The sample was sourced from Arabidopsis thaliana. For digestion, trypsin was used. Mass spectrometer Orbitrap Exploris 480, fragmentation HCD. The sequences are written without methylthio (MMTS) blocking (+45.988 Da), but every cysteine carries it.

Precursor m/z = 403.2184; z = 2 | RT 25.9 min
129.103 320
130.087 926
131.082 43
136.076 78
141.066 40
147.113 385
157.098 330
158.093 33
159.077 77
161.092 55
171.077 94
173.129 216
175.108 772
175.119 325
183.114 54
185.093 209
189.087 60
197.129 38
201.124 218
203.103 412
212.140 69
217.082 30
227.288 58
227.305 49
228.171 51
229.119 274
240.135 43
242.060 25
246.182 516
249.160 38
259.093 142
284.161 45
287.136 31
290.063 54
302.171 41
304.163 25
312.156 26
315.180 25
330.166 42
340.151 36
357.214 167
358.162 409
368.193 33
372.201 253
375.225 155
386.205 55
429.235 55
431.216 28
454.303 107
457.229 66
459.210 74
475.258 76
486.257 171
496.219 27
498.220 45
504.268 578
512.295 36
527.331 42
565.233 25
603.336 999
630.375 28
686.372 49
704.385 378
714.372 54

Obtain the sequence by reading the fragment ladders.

With a charge of 2+, the precursor at m/z 403.2184 amounts to 804.422 Da as a neutral molecule.

y ions in order from the C-terminus, measured from water plus a proton (19.018):
y1 147.113: +128.095 = K
y2 246.182: +99.069 = V
y3 375.225: +129.043 = E
y4 504.268: +129.043 = E
y5 603.336: +99.068 = V
y6 704.385: +101.049 = T
Step from the last y ion to MH+: 101.04 = T

In the b series, reading runs from the N-terminus and begins at a proton (1.007):
b2 203.103: +202.096 = tentatively A + M, or T + T, order unknown
b3 302.171: +99.068 = V
b4 431.216: +129.045 = E
MH+ - H2O - last b ion: 356.20 = a gap that this step does not resolve

We match the spectrum to TTVEEVK, calculated mass 804.423 Da.

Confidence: secure, 99%
What each peak is:
- 603.336: y5+
- 130.087: y1-NH3+
- 175.108: a2+
- 504.268: y4+
- 246.182: y2+
- 203.103: b2+
- 358.162: int(VEE)
- 147.113: y1+
- 704.385: y6+
- 129.103: y1-H2O+
- 229.119: int(VE)
- 201.124: int(TV)
- 173.129: int(TV-CO)
- 185.093: b2-H2O+
- 486.257: y4-H2O+
- 357.214: y3-H2O+
- 375.225: y3+
- 259.093: int(EE)
- 459.210: int(TVEE)
- 457.229: int(VEEV)
- 183.114: int(TV-H2O)
- 228.171: y2-H2O+
- 686.372: y6-H2O+
- 284.161: b3-H2O+
- 330.166: int(TVE)
- 302.171: b3+
- 340.151: int(VEE-H2O)
- 431.216: b4+
- 312.156: int(TVE-H2O)